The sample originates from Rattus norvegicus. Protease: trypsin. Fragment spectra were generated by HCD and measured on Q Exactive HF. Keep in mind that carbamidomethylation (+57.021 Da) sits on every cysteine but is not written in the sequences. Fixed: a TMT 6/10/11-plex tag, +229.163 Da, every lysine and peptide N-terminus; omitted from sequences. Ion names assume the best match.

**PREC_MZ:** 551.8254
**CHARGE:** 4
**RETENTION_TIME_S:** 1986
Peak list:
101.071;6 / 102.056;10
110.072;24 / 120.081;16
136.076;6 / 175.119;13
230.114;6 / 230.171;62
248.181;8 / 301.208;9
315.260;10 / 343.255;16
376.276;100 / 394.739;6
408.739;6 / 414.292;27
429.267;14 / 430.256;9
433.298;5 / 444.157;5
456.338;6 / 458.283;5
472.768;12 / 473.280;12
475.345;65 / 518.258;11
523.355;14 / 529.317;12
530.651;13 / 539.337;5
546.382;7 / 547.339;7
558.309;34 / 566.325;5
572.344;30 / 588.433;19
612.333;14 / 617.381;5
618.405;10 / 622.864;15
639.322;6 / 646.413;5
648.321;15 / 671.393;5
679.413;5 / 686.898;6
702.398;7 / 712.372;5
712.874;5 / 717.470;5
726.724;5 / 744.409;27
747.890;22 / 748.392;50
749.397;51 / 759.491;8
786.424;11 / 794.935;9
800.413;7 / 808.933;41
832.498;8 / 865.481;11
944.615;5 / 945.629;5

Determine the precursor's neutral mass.
2203.272 Da; that is (m/z − 1.00728) times 4.

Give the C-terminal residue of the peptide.
Lysine, symbol K.

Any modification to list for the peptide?
No modification to report.

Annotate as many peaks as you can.
y1 (376.276); y2 (475.345); y3 (588.433); y4 (717.470); y5 (832.498); b1 (301.208); b2 (429.267); b3 (558.309); b4 (671.393); b5 (786.424); b6++ (572.344); b7++ (622.864); b8++ (686.898); b9++ (744.409); b10++ (808.933); b11++ (865.481); b10-NH3++ (800.413); internal TQ (230.114); internal DKTQ (702.398); Imm-Q (101.071); Imm-E (102.056); intact tag (230.171)

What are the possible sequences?
AQELDKTQDELVK (prob. 99%)

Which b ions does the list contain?
b1, b2, b3, b4, b5, b6, b7, b8, b9, b10 and b11.

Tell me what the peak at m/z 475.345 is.
The ion y2 gives the peak at m/z 475.345; it corresponds to the last 2 residues (VK), charge 1+.